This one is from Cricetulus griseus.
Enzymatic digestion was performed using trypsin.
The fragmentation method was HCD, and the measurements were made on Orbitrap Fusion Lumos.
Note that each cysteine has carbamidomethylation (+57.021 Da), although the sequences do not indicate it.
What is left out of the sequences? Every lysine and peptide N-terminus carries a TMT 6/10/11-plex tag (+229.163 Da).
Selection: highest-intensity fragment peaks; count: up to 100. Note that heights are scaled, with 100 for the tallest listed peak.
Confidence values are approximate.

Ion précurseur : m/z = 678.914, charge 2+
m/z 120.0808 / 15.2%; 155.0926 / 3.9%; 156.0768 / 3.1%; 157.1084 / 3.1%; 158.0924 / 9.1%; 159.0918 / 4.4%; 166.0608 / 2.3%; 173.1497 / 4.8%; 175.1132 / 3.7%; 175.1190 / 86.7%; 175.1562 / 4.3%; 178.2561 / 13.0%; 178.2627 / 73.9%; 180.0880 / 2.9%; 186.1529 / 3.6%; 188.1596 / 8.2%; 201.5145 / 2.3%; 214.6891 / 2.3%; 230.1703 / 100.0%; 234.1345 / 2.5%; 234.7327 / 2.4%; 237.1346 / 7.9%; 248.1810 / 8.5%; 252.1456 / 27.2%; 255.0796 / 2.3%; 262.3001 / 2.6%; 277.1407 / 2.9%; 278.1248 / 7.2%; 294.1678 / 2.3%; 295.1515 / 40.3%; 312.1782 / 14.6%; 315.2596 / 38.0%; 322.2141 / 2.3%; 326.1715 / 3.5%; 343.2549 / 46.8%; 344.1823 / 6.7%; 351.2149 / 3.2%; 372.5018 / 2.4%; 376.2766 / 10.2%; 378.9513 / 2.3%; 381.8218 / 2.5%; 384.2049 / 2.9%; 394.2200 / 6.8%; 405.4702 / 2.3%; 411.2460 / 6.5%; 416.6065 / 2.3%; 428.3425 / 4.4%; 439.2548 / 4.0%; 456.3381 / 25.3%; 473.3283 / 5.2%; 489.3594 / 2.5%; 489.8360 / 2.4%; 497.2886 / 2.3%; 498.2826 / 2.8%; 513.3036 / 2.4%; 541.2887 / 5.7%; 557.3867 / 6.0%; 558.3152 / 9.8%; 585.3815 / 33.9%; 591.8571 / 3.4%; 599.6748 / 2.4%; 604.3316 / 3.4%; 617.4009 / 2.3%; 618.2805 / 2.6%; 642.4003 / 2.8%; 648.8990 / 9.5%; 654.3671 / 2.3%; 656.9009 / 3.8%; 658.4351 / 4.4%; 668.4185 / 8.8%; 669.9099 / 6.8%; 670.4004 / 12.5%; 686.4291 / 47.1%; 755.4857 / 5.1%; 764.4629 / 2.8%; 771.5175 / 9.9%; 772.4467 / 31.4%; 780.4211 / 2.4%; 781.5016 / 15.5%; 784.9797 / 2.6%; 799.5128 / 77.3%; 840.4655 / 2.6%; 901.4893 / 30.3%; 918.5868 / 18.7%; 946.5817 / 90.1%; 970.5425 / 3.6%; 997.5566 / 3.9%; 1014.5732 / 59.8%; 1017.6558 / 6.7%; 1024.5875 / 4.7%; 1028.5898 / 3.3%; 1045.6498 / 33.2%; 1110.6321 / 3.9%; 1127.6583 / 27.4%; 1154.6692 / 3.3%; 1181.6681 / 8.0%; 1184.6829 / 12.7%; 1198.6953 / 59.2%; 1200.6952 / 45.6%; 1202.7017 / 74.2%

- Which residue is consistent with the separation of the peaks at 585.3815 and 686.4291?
  The spacing comes out at 101.0476. That corresponds to threonine (T), residue mass 101.0477.

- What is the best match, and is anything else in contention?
  LLETLFVHR (99%)

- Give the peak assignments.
  * 120.0808 = Imm-F
* 157.1084 = y1-H2O
* 158.0924 = y1-NH3
* 175.1190 = y1
* 230.1703 = cleaved tag
* 237.1346 = internal-VH
* 294.1678 = y2-H2O
* 295.1515 = y2-NH3
* 312.1782 = y2
* 315.2596 = a1
* 326.1715 = internal-LET-H2O
* 343.2549 = b1
* 344.1823 = internal-LET
* 384.2049 = internal-FVH
* 394.2200 = y3-NH3
* 411.2460 = y3
* 428.3425 = a2
* 456.3381 = b2
* 497.2886 = internal-LFVH
* 541.2887 = y4-NH3
* 557.3867 = a3
* 558.3152 = y4
* 585.3815 = b3
* 591.8571 = b8++
* 654.3671 = y5-NH3
* 658.4351 = a4
* 668.4185 = b4-H2O
* 669.9099 = precursor-H2O++
* 670.4004 = precursor-NH3++
* 686.4291 = b4
* 771.5175 = a5
* 772.4467 = y6
* 781.5016 = b5-H2O
* 799.5128 = b5
* 901.4893 = y7
* 918.5868 = a6
* 946.5817 = b6
* 1014.5732 = y8
* 1017.6558 = a7
* 1045.6498 = b7

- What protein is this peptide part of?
  Very-long-chain enoyl-CoA reductase (I79_008395, G3HD22), residues 177 to 185 (shared; other genes: 2).

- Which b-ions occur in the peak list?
  b1, b2, b3, b4, b5, b6, b7 and b8.

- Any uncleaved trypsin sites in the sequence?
  None were missed.